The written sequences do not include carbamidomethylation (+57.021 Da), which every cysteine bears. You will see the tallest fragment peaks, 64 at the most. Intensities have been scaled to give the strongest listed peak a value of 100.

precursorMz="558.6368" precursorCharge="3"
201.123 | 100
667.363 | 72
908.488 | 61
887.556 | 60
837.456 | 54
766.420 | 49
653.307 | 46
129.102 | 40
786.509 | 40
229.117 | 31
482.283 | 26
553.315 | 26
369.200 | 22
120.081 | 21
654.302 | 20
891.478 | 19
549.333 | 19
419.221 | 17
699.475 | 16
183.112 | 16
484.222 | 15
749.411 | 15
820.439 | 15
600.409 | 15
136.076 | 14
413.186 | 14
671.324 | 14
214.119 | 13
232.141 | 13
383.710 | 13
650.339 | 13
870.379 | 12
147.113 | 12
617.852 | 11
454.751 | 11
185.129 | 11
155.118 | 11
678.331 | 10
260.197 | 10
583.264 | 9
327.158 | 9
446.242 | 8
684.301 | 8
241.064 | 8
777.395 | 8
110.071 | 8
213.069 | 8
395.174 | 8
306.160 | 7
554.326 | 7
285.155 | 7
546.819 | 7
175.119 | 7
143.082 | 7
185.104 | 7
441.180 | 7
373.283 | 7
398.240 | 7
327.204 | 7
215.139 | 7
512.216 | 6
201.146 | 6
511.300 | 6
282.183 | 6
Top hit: CPS[Dehydrated]IAAAIAAVNALHGR
Certainty: good
PTMs: dehydration on S3
Molecular formula: C72H120N24O20S
Theoretical neutral mass: 1672.8831 Da
Error: +3.2 ppm
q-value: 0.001
Protein match: RNA-binding protein 39 (RBM39, Q14498)
Location: 478-494
Neutral mass: 1672.889 Da
Assigned peaks: 110.071 H immonium | 143.082 AA internal | 155.118 S[Dehydrated]I-CO internal | 175.119 y1 | 183.112 S[Dehydrated]I internal | 185.104 y3++ | 185.129 IA internal | 214.119 VN internal | 232.141 y2 | 285.155 AVN internal | 327.204 IAAA internal | 369.200 y3 | 398.240 VNAL internal | 446.242 y9-NH3++ | 454.751 y9++ | 482.283 y4 | 511.300 y10++ | 546.819 y11++ | 553.315 y5 | 617.852 y13++ | 650.339 y6-NH3 | 653.307 b7 | 667.363 y6 | 749.411 y7-NH3 | 766.420 y7 | 820.439 y8-NH3 | 837.456 y8 | 891.478 y9-NH3 | 908.488 y9

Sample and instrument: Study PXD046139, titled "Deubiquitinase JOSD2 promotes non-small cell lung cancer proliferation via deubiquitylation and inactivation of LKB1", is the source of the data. Sample from Homo sapiens. Sample details: material: cell lysate affinity pull-down. Digest: trypsin. Spectra from Q Exactive Plus, fragmentation method HCD.